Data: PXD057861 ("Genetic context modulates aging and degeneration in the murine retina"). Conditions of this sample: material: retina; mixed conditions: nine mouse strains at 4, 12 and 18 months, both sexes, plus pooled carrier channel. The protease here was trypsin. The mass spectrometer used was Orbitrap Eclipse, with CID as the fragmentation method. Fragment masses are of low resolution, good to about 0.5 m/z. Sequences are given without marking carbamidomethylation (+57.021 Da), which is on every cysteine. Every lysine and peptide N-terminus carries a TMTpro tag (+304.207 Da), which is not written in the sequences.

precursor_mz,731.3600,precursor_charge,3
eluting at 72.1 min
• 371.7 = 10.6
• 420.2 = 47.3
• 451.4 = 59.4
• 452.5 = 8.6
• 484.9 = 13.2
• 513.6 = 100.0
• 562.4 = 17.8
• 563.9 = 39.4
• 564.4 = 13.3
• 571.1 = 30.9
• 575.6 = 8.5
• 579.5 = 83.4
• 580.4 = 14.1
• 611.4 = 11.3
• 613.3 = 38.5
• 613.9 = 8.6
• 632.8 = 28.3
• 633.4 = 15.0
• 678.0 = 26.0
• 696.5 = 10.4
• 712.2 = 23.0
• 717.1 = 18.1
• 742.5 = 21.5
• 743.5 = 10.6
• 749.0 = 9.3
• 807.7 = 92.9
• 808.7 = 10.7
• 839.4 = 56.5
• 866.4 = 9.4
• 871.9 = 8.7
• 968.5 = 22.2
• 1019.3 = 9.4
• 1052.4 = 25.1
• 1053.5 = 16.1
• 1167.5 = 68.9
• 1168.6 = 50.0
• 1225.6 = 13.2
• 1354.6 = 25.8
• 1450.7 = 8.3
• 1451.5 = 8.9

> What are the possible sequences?
STEDEGEDPWYQK (99%)

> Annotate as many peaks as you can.
y5 2+ (513.6), b11 2+ (807.7), y2 (579.5), b8 (1167.5), y1 (451.4), b8 iso1 (1168.6), y6 2+ (571.1), b9 2+ (632.8), b7 (1052.4), y3 (742.5), b10-H2O 2+ (717.1), b7 iso1 (1053.5), y2 iso1 (580.4), y3 iso1 (743.5), y3 2+ (371.7), b5 (866.4), b10 iso1 (1451.5), b12 2+ (871.9), y1 iso1 (452.5), b10 (1450.7)

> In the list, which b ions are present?
b5, b7, b8, b9, b10, b11 and b12.

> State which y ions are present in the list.
y1, y2, y3, y5 and y6.

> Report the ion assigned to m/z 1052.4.
m/z 1052.4 is identified as b7, representing the first 7 residues (STEDEGE), charge 1+.